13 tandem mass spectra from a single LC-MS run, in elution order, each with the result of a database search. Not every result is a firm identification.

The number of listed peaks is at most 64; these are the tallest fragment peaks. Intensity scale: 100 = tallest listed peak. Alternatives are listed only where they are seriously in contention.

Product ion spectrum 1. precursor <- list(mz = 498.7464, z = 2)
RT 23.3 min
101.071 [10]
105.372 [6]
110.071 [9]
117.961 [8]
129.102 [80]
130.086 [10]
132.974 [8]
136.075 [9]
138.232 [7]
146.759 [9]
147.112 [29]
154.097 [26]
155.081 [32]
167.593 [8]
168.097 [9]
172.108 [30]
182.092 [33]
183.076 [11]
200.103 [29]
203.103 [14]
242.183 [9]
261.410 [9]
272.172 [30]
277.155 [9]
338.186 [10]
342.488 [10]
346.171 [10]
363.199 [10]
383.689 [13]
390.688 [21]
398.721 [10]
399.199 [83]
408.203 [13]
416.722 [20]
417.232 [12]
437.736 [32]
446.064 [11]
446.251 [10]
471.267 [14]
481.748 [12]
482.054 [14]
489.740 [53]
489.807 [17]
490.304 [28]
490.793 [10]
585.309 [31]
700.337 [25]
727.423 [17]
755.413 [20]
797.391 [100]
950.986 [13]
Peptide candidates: {"QAPDNAQPR": "fairly high"}
Error: -0.2 ppm; Backbone bonds with an ion: 5 of 8; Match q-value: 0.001; Organism: Enterocloster hominis; Measured neutral mass: 995.478 Da
Assignments:
y7 797.391
y7++ 399.199
p-H2O++ 489.740
b2-H2O 182.092
y5 585.309
a2 172.108
y2 272.172
b2 200.103
y6 700.337
y7-NH3++ 390.688
y4 471.267
b2-NH3 183.076
a1 101.071

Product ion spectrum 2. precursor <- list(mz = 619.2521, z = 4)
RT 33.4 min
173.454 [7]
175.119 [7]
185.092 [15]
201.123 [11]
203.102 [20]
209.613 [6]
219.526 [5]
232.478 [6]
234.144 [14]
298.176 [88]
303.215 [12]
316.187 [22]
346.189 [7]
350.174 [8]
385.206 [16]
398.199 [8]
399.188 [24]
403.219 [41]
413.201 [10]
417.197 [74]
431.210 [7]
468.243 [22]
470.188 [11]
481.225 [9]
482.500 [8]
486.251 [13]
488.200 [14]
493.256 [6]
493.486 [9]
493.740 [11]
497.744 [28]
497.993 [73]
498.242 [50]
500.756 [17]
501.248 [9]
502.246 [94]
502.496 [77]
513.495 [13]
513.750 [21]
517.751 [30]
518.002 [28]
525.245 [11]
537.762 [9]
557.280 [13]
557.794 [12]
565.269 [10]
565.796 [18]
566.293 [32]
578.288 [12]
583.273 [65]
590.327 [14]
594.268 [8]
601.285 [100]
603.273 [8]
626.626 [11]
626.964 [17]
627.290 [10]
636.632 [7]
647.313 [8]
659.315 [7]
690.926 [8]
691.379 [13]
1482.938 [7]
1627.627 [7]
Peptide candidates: unassigned
Measured neutral mass: 2472.979 Da

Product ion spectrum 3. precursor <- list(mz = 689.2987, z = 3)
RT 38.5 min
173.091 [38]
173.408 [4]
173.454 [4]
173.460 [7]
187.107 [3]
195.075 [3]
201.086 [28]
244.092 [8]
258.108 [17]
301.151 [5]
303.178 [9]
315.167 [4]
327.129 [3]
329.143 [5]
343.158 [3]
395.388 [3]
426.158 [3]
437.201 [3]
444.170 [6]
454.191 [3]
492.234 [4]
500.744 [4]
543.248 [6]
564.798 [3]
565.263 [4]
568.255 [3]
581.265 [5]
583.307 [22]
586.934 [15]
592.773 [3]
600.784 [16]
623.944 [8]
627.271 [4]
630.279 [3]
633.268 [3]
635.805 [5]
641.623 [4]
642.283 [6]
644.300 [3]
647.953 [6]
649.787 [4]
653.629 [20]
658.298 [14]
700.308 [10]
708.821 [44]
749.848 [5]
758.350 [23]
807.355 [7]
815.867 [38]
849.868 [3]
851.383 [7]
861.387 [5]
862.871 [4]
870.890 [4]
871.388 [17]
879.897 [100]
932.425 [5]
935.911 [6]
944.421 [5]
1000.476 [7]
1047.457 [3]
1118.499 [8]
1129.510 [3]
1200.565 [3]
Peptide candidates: no peptide assigned
Measured neutral mass: 2064.874 Da

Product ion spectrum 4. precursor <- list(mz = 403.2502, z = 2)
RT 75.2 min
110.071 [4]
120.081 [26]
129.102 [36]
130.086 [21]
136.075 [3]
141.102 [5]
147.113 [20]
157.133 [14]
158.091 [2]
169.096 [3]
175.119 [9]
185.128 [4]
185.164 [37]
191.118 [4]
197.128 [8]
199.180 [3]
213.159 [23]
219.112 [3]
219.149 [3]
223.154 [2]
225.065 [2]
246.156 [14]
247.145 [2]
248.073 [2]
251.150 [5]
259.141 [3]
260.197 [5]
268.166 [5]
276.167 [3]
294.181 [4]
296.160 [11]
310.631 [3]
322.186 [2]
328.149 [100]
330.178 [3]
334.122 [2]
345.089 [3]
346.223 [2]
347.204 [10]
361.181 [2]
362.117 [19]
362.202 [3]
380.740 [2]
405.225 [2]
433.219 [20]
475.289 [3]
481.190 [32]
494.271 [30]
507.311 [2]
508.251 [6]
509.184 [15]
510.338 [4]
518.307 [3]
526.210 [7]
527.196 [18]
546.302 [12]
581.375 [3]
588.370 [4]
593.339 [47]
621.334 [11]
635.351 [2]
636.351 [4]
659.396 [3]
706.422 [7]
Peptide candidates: {"VLVFATR": "fairly high"}
Error: +0.1 ppm; Backbone bonds with an ion: 6 of 6; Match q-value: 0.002; Organism: [Clostridium] asparagiforme; Measured neutral mass: 804.486 Da
Assignments:
y5 593.339
a2 185.164
y4 494.271
immonium F 120.081
b2 213.159
y3 347.204
y1 175.119
y6 706.422
y2-NH3 259.141
y2 276.167
y3-NH3 330.178
y1-NH3 158.091

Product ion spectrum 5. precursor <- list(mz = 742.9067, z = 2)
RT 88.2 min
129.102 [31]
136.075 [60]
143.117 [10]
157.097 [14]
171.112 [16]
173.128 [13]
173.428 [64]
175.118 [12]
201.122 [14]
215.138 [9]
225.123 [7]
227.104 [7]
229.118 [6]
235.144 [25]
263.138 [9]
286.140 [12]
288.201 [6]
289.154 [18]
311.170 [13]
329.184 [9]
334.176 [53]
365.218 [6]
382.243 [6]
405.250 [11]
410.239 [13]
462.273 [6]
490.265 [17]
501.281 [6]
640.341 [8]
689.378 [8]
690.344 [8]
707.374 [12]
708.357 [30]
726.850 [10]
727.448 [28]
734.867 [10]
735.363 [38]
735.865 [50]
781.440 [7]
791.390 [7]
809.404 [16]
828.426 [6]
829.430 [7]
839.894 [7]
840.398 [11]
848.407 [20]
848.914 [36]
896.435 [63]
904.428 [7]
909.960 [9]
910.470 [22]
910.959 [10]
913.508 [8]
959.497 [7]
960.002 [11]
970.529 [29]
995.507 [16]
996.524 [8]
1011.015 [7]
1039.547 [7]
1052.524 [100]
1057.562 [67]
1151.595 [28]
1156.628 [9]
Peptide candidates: {"GGITVSGGEPLTQIR": "high"}
Error: -0.4 ppm; Backbone bonds with an ion: 7 of 14; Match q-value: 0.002; Organism: Enterocloster citroniae; Measured neutral mass: 1483.799 Da
Assignments:
y10 1057.562
y9 970.529
y6 727.448
b5-H2O 410.239
b4-H2O 311.170
y1 175.118
y11 1156.628
b4 329.184
y8 913.508
y10-H2O 1039.547
y2 288.201
Probably mixed in: VAYVGVSTPESFTK, charge 2, m/z 742.89; its peaks: b2 171.112, b3 334.176, b5 490.265, y6 708.357, y7 809.404, y8 896.435, y9 995.507, y10 1052.524, y11 1151.595

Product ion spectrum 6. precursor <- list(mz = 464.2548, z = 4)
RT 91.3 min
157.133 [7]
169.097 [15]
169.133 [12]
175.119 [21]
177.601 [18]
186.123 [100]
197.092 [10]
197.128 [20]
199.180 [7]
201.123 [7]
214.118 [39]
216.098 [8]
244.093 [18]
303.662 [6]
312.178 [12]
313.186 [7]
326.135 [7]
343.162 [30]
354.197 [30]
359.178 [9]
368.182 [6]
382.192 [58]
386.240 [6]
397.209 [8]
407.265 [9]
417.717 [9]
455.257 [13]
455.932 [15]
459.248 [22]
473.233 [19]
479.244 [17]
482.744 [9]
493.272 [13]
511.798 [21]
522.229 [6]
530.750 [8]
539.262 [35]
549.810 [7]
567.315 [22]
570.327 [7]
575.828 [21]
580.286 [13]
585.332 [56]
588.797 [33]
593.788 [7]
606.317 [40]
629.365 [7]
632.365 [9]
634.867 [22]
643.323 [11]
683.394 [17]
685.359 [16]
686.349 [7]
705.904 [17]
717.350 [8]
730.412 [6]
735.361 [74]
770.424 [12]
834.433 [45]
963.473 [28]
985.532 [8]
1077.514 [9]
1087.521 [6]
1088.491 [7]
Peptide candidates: {"VNTEFIQLVDRNHIR": "high"}
Error: -0.4 ppm; Backbone bonds with an ion: 8 of 14; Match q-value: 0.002; Organism: [Clostridium] asparagiforme; Measured neutral mass: 1852.990 Da
Assignments:
a2 186.123
b2 214.118
y9-NH3++ 567.315
y8++ 511.798
y9++ 575.828
y1 175.119
y11++ 705.904
y7++ 455.257
y12++ 770.424
b2-NH3 197.092
y10++ 632.365
y6-NH3++ 397.209
b6-H2O 686.349

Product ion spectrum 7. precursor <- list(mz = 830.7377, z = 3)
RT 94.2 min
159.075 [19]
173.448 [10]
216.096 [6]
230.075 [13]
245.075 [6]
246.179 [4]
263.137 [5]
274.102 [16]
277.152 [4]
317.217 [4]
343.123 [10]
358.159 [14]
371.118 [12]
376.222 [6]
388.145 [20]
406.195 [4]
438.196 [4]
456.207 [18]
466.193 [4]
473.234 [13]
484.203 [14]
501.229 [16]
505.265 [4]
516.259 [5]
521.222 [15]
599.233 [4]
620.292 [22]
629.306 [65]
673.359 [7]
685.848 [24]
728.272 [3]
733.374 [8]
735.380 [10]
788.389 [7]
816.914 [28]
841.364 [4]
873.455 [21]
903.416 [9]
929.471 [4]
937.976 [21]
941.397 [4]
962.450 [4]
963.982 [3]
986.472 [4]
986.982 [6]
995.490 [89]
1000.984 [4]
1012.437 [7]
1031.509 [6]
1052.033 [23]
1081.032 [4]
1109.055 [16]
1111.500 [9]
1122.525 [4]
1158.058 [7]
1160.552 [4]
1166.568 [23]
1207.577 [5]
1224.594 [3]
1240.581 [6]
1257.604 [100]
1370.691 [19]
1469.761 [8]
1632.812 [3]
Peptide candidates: unknown
Measured neutral mass: 2489.191 Da

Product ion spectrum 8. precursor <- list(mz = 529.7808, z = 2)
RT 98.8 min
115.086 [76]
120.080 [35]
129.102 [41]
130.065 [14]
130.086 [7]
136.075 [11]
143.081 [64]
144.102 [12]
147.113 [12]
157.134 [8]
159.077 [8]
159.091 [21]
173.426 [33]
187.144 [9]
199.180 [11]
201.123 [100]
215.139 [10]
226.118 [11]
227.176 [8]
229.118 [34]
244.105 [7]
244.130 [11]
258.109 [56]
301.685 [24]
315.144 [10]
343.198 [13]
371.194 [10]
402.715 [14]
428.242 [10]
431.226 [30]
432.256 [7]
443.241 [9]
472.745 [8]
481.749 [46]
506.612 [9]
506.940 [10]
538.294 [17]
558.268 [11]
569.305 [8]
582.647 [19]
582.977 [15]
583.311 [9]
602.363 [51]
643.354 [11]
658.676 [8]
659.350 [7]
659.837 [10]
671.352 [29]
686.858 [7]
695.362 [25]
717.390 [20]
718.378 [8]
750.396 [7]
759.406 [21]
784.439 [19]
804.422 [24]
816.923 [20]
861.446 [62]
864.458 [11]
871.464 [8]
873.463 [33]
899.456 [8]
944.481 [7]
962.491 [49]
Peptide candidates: no confident match
Measured neutral mass: 1057.547 Da

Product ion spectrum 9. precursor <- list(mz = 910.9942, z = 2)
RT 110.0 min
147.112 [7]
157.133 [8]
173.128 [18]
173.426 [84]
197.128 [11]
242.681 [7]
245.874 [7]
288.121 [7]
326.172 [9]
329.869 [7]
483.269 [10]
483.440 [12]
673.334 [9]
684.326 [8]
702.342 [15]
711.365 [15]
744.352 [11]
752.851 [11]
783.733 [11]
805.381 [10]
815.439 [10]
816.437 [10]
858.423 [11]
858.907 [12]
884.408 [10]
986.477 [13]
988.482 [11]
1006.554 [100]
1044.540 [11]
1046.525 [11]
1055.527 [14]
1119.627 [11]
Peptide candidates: {"LAEM(ox)LQIPVVTTYQAK": "medium"}
Measured neutral mass: 1819.974 Da
Assignments:
y9 1006.554
b6 702.342
y6 711.365
y10 1119.627
b7 isotope 816.437
b7 815.439
b6-H2O 684.326
a2 157.133
y1 147.112

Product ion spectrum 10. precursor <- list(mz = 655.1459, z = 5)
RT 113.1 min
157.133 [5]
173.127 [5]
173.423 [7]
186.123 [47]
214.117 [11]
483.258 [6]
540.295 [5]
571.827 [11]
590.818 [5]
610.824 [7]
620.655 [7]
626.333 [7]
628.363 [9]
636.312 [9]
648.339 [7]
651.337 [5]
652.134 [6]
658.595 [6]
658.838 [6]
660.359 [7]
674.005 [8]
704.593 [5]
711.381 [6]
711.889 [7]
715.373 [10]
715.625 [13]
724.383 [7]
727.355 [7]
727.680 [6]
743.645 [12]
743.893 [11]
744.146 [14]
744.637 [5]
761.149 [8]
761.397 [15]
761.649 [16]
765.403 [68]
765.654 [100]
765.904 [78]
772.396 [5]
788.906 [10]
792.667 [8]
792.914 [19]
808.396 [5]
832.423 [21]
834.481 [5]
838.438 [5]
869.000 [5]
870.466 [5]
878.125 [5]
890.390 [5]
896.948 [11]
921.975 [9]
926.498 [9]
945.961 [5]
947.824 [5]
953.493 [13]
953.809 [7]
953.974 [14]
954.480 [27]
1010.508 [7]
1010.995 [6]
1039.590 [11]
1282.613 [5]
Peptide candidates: {"NVSINLGRVDAILNESEQVKGETFRPTER": "fairly high"}
Error: -0.8 ppm; Backbone bonds with an ion: 10 of 28; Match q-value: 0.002; Measured neutral mass: 3270.693 Da
Assignments:
a2 186.123
y16++ isotope 954.480
y14++ 832.423
y16++ 953.974
y25+++ 953.493
b2 214.117
y15++ 896.948
y12-H2O++ 715.373
y13++ 788.906
y16+++ 636.312
y17+++ 674.005
y12++ 724.383
y10++ 610.824
y17++ 1010.508
y11++ 660.359
y12+++ 483.258

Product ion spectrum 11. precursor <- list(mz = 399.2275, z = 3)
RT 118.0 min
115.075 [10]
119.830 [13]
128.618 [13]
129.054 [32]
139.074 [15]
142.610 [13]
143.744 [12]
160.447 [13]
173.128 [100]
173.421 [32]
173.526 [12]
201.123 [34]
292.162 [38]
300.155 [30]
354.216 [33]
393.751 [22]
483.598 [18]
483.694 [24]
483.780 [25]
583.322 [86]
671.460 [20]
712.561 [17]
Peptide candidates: not identified
Measured neutral mass: 1194.661 Da

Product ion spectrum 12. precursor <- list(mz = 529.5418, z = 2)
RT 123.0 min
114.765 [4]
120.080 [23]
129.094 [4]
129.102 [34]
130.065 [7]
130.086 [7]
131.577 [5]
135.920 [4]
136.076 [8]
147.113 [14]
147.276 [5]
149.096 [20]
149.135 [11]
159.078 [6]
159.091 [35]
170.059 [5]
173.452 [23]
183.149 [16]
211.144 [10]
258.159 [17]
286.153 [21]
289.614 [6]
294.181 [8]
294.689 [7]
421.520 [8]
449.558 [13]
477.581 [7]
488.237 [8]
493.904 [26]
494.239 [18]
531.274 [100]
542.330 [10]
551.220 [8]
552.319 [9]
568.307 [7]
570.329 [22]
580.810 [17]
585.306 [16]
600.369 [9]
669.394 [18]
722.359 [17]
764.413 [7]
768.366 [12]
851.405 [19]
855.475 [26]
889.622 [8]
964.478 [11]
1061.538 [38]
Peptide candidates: no reliable match
Measured neutral mass: 1057.069 Da

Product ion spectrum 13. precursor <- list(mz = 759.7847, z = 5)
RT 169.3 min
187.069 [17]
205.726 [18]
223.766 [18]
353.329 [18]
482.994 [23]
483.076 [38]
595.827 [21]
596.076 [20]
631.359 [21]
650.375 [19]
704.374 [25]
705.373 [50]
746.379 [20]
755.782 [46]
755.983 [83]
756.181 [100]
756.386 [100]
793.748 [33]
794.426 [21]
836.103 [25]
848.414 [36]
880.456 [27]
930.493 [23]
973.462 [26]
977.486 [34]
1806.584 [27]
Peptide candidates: not identified
Measured neutral mass: 3793.887 Da

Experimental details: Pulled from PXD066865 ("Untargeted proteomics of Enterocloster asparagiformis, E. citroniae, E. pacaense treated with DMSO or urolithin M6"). Study of urolithin metabolism by gut Enterocloster species. Cultures of E. asparagiformis, E. citroniae and E. pacaense were treated with urolithin M6 or DMSO vehicle, and untargeted proteomics was used to find proteins induced by the urolithin, leading to a 10-hydroxy urolithin dehydroxylase operon (uxd). Experimental condition: material: cell lysate; treatment: vehicle (DMSO); time: 4 h. The proteins were cleaved with trypsin. Measured on Orbitrap Fusion.